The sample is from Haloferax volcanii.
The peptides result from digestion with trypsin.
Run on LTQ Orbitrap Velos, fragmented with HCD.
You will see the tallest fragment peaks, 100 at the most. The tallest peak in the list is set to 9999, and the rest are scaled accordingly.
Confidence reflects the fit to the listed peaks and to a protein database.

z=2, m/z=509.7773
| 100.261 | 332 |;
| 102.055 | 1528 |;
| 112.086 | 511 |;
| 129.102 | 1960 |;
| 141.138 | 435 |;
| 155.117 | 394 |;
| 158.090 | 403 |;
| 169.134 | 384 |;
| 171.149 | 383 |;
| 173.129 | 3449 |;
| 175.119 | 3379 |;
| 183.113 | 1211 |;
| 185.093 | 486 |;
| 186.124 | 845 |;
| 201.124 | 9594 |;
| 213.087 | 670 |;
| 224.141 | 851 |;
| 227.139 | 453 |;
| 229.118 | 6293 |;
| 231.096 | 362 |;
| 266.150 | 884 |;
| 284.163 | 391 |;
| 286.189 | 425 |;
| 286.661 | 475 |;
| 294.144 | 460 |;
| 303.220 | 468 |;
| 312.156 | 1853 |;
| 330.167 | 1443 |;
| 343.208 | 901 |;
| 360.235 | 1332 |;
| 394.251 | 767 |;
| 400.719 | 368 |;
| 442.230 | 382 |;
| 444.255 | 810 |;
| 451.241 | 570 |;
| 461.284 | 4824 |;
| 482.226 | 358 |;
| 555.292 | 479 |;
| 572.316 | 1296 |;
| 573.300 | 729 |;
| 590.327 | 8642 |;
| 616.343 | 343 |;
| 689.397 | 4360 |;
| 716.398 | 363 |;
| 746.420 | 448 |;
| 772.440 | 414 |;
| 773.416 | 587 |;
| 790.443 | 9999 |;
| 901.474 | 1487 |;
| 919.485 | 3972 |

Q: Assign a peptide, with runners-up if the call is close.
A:
- VETVETGKR 90%

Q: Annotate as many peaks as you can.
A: 102.06 -> immonium E; 112.09 -> immonium R-NH3; 175.12 -> y1; 186.12 -> GK internal; 201.12 -> a2; 213.09 -> ET-H2O internal; 229.12 -> b2; 231.10 -> ET internal; 286.19 -> y2-NH3; 286.66 -> y5-H2O 2+; 312.16 -> b3-H2O; 330.17 -> b3; 343.21 -> y3-NH3; 360.24 -> y3; 444.26 -> y4-NH3; 451.24 -> y8-H2O 2+; 461.28 -> y4; 572.32 -> y5-H2O; 573.30 -> y5-NH3; 590.33 -> y5; 689.40 -> y6; 773.42 -> y7-NH3; 790.44 -> y7; 901.47 -> y8-H2O; 919.49 -> y8

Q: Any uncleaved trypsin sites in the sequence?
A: The sequence shows 1: after K8.

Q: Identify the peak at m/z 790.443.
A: The identity of the m/z 790.443 peak is y7: the last 7 residues (TVETGKR), charge 1+.

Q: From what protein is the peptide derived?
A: Translation initiation factor eIF-2B (FQA18_04565, A0A6C0UW22), residues 96 to 104; number of other genes with the same peptide: 1.

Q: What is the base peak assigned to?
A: The annotation at m/z 790.443 is y7, which stands for the last 7 residues (TVETGKR), charge 1+.